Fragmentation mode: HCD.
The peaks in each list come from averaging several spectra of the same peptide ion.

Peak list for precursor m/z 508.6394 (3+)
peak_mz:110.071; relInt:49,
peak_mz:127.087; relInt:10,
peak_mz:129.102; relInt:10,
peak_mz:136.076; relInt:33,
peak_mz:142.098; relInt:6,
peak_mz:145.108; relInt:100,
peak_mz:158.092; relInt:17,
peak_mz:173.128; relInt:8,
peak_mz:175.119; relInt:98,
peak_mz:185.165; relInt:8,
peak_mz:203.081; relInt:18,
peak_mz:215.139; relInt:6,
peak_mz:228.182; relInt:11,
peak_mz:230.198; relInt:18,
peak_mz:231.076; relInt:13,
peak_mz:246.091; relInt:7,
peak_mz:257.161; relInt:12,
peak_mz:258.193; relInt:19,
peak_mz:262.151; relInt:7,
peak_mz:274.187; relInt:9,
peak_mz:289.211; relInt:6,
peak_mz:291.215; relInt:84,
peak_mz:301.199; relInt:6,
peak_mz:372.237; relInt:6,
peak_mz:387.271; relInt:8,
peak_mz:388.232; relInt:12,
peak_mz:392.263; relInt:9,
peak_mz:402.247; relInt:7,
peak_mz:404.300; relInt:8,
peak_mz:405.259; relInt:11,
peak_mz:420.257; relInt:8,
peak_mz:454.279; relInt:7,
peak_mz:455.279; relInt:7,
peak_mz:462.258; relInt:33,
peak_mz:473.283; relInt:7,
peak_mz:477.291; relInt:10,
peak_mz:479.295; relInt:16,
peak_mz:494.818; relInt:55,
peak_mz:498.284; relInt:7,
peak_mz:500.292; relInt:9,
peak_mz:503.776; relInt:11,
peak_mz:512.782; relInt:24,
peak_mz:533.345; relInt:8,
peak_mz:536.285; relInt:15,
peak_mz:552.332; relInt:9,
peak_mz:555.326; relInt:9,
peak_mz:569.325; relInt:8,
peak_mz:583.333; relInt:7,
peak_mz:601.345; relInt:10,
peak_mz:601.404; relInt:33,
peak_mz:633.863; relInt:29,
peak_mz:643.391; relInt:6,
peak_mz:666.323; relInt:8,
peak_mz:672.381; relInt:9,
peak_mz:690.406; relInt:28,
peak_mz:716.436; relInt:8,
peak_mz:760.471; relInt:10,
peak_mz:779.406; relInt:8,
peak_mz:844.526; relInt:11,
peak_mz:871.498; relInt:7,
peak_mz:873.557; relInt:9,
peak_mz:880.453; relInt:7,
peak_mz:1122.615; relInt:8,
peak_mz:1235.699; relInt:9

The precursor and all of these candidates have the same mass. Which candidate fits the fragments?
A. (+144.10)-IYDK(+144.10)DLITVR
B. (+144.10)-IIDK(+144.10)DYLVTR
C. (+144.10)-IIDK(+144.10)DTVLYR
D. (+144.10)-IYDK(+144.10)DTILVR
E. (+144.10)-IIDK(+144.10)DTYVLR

D
The matched b and y ions number 11 for A, 4 for B, 4 for C, 13 for D and 6 for E.

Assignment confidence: 0.99
Labelled peaks:
136.076  imm(Y)
145.108  cleaved tag
158.092  y(1)-NH3+
175.119  y(1)+
215.139  int. TI
230.198  a(1)+
257.161  y(2)-NH3+
258.193  b(1)+
274.187  y(2)+
387.271  y(3)+
388.232  int. DK(+144.10)
462.258  b(5)++
494.818  y(7)++
503.776  b(6)-H2O++
512.782  b(6)++
536.285  b(3)+
552.332  y(8)++
569.325  b(7)++
601.404  y(5)+
633.863  y(9)++
666.323  int. YDK(+144.10)D
716.436  y(6)+